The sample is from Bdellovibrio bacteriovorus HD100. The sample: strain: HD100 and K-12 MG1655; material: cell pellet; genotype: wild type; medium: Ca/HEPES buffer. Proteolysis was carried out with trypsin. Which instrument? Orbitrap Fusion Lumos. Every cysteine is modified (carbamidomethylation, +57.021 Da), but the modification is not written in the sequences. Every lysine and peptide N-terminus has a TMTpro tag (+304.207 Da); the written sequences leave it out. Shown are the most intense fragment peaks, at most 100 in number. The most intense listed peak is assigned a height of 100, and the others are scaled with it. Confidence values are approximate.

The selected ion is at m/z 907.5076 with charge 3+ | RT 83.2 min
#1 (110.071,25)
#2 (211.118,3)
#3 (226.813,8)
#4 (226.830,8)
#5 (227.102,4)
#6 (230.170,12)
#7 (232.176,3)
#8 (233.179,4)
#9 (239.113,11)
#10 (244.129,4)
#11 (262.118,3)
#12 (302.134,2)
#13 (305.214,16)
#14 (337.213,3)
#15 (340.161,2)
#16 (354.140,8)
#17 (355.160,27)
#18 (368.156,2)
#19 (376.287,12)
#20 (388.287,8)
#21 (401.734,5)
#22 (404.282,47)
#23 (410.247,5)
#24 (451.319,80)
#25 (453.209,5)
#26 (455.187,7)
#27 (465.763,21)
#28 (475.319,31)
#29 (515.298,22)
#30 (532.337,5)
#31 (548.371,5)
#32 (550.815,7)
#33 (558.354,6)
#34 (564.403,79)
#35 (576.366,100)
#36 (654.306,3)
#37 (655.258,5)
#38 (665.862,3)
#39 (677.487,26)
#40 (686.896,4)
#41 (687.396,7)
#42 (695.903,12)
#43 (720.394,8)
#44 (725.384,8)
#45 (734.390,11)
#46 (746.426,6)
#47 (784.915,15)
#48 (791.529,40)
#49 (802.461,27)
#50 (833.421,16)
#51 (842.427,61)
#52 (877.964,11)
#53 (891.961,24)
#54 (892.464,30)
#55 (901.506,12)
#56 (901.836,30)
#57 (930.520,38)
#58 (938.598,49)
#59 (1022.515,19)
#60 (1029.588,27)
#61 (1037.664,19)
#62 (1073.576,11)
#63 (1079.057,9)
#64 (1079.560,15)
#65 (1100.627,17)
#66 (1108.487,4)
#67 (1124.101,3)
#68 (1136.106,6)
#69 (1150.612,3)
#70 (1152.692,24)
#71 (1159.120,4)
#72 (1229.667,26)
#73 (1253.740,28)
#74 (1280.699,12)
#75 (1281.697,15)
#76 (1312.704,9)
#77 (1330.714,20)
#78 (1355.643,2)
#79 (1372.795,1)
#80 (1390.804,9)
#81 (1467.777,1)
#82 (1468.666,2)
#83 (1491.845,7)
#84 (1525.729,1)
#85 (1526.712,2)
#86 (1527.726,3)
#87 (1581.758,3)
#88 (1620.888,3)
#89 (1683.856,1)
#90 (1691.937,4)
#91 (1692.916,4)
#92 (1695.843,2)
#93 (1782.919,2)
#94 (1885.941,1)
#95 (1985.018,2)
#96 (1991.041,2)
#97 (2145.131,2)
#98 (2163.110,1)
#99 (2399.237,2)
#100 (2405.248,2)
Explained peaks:
451.319,y1 +K
564.403,y2 +L
677.487,y3 +I
791.529,y4 +N
938.598,y5 +F
1037.664,y6 +V
1152.692,y7 +D
1253.740,y8 +T
1390.804,y9 +H
695.903,y9 2+
1491.845,y10 +T
746.426,y10 2+
1620.888,y11 +E
1691.937,y12 +A
2145.131,y16
1159.120,y18 2+ +AT
404.282,b1 +V
475.319,b2 +A
576.366,b3 +T
802.461,b5 +PE
930.520,b6 +Q
1029.588,b7 +V
1100.627,b8 +A
1229.667,b9 +E
1330.714,b10 +T
1467.777,b11 +H
734.390,b11 2+
784.915,b12 2+ +T
1683.856,b13 +D
842.427,b13 2+
1782.919,b14 +V
891.961,b14 2+
1022.515,b16 2+ +FN
1079.057,b17 2+ +I
1372.795,y9-H2O
686.896,y9-H2O 2+
687.396,y9-NH3 2+
1150.612,y18-NH3 2+
558.354,b3-H2O
1312.704,b10-H2O
725.384,b11-H2O 2+
833.421,b13-H2O 2+
376.287,a1
548.371,a3
901.506,precursor-H2O 3+
901.836,precursor-NH3 3+
211.118,internal TH-CO
227.102,internal PE
239.113,internal TH
262.118,internal FN
302.134,internal AET
340.161,internal THT
354.140,internal HTD
355.160,internal PEQ
368.156,internal ETH
453.209,internal HTDV
455.187,internal THTD
654.306,internal PEQVAE
110.071,immonium H
305.214,whole tag
892.464,b14 2+ 13C
1079.560,b17 2+ 13C
Interpretation: VATPEQVAETHTDVFNILK
Confidence in the match: very high, 99%
Molecular formula: C110[13C]14H200N26[15N]4O37; Calculated monoisotopic mass: 2719.5042 Da; Precursor error: -1.2 ppm; Intensity explained: 84%; Bonds covered: 17 of 18; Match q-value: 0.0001; Neutral mass: 2719.501 Da; Order not fixed by the main ion series: P4-E5